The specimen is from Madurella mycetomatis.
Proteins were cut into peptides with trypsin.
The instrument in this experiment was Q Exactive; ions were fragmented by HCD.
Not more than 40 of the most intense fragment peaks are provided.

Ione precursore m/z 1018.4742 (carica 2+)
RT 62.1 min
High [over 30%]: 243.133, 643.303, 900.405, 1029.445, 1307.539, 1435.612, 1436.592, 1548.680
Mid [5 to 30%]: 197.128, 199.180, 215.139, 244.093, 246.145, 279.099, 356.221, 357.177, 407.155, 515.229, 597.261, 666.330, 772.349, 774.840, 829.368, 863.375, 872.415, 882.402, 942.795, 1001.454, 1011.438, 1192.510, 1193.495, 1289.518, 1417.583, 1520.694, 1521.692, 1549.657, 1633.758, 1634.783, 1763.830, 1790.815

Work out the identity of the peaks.
215.139 = a2, 243.133 = b2, 244.093 = internal-DQ, 246.145 = y2, 279.099 = internal-YD, 357.177 = y3-18, 407.155 = internal-YDQ, 515.229 = b9^2, 643.303 = b5, 772.349 = b6, 774.840 = b13^2, 829.368 = b7, 872.415 = a8, 882.402 = b8-18, 900.405 = b8, 1001.454 = a9, 1011.438 = b9-18, 1029.445 = b9, 1192.510 = b10, 1289.518 = b11-18, 1307.539 = b11, 1417.583 = b12-18, 1435.612 = b12, 1520.694 = a13, 1521.692 = a13 iso1, 1548.680 = b13, 1790.815 = b15

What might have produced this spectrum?
1. ELREDEGAEYDQLIEIN: 0.99

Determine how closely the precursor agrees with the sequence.
The theoretical m/z is 1018.4764, which gives an error of -2.1 ppm.

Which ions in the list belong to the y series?
y2.

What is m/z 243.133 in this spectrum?
The peak at m/z 243.133 is the ion b2, which here means the first 2 residues (EL), charge 1+.

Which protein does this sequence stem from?
Aconitate hydratase, mitochondrial (MMYC01_203991, A0A175W3J0), residues 331 to 347.